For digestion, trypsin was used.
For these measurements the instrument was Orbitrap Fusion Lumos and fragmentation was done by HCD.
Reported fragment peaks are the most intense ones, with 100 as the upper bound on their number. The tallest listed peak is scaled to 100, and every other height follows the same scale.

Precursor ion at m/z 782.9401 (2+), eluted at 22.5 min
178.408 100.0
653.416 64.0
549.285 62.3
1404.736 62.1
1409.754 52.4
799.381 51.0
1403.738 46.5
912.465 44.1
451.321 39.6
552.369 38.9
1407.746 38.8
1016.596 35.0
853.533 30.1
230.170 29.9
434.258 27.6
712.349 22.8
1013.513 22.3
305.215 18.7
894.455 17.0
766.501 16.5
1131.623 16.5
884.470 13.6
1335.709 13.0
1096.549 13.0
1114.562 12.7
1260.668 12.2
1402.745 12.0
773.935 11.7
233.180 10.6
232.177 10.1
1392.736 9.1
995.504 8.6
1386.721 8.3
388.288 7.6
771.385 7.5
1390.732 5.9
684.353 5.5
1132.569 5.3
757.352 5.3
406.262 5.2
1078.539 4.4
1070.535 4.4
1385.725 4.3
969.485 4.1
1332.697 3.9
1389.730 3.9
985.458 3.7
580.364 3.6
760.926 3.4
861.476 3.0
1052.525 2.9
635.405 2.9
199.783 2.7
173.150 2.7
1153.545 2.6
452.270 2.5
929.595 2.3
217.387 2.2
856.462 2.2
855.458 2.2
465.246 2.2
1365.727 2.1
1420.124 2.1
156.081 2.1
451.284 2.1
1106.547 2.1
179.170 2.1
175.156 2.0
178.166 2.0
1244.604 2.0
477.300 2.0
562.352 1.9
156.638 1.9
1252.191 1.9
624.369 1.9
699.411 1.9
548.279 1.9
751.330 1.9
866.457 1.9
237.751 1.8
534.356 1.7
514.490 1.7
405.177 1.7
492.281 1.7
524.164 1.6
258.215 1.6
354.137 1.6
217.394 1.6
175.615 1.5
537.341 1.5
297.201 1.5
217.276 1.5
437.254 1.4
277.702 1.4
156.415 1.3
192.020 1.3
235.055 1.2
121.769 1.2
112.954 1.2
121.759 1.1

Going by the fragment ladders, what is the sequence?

Charge 2+ and m/z 782.9401 put the neutral mass of the precursor at 1563.866 Da.

Take water plus a proton (19.018) as the start and read the y series from the C-terminus:
y1 451.321: +432.303 = K(+304.21)
y2 552.369: +101.048 = T
y3 653.416: +101.047 = T
y4 766.501: +113.085 = L/I
y5 853.533: +87.032 = S
y6 1016.596: +163.063 = Y
y7 1131.623: +115.027 = D
Last y ion to whole peptide (MH+): 433.25 = E with the terminal +304.21

From a start of one proton (1.007), the b ions read from the N-terminal end:
b1 434.258: +433.251 = E with the terminal +304.21
b2 549.285: +115.027 = D
b3 712.349: +163.064 = Y
b4 799.381: +87.032 = S
b5 912.465: +113.084 = L/I
b6 1013.513: +101.048 = T
b7 1114.562: +101.049 = T
Last b -> MH+ - H2O (whole peptide): 432.30 = K(+304.21)

The spectrum matches [TMTpro]-EDYSITTK[TMTpro], whose calculated mass is 1563.864 Da. These steps cannot tell L from I.

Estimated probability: 0.99
Peak assignments: y1 = 451.321, y2 = 552.369, y3 = 653.416, y4 = 766.501, y5 = 853.533, y6 = 1016.596, y7 = 1131.623, b1 = 434.258, b2 = 549.285, b3 = 712.349, b4 = 799.381, b5 = 912.465, b6 = 1013.513, b7 = 1114.562, y2-H2O = 534.356, y3-H2O = 635.405, b5-H2O = 894.455, b6-H2O = 995.504, b7-H2O = 1096.549, a1 = 406.262, a3 = 684.353, a4 = 771.385, a5 = 884.470, precursor-H2O++ = 773.935, cleaved tag = 305.215